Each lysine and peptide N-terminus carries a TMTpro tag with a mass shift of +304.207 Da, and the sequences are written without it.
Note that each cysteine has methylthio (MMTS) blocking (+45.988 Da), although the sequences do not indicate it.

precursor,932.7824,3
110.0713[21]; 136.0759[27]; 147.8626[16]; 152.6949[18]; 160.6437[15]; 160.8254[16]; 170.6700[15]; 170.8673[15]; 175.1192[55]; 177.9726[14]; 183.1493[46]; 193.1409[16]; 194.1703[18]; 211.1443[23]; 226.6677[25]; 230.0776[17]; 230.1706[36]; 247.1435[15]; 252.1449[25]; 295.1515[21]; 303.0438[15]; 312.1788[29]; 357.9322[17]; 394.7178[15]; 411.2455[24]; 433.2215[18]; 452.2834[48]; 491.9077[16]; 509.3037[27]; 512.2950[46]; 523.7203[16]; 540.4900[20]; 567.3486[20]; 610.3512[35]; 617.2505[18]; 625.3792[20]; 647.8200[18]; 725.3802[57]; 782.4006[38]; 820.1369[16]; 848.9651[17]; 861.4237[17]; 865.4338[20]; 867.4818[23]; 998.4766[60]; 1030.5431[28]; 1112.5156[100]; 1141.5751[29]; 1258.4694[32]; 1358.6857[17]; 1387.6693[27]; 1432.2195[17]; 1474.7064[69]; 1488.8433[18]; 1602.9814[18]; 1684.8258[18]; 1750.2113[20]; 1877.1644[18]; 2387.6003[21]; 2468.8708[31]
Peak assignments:
110.07: imm H
136.08: imm Y
175.12: y1
183.15: int PL-CO
211.14: int PL
230.08: int DN
295.15: y2-NH3
312.18: y2
411.25: y3
452.28: b1
509.30: b2
512.30: y4
610.35: b3
625.38: y5
725.38: b4
782.40: b5
865.43: b6-H2O
867.48: y7
998.48: b7
1030.54: y8
1112.52: b8
1141.58: y9-NH3
1387.67: y12
1474.71: y13
Leading candidate: FGTDGTDNPLSGGDQYQNITVHR
Estimated probability: 0.99
Modified residues: only the fixed ones
Formula: C113[13C]7H183N33[15N]2O42
Calculated mass: 2795.3435 Da
Precursor mass error: -6.5 ppm
Explained intensity: 57%
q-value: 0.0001
From protein: X-ray repair cross-complementing protein 5 (XRCC5, P13010)
Species: Homo sapiens
Neutral mass: 2795.325 Da

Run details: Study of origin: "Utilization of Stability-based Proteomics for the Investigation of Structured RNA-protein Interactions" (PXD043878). The origin of the sample is Homo sapiens. Sample conditions: strain: LNCaP; material: nuclear lysate. Digestion of the proteins employed trypsin. Fragmentation by HCD; spectra measured on Orbitrap Exploris 480.